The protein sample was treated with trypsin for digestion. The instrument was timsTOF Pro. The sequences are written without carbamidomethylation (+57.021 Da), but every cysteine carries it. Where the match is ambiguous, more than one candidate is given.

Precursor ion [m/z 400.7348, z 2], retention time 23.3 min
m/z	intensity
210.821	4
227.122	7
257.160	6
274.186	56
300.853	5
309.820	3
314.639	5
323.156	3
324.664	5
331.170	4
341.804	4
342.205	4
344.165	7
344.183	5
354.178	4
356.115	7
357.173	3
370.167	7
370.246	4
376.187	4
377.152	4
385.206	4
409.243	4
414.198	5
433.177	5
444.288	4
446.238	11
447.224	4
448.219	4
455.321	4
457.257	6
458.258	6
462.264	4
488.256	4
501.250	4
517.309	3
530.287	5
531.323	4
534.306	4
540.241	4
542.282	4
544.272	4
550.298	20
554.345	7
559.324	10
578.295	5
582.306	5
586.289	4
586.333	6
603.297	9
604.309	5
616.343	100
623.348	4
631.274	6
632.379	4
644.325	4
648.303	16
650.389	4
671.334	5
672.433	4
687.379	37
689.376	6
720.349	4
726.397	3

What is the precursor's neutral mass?
Take the m/z, subtract 1.00728, multiply what remains by 2, and you get 799.455 Da.

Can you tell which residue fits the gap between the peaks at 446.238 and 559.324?
The gap is 113.086, which matches leucine or isoleucine (L/I), residue mass 113.084.

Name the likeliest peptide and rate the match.
LAGLGDVR 99%

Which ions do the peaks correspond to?
257.160 (y2-NH3), 274.186 (y2), 385.206 (internal LGDV), 446.238 (y4), 559.324 (y5), 616.343 (y6), 687.379 (y7)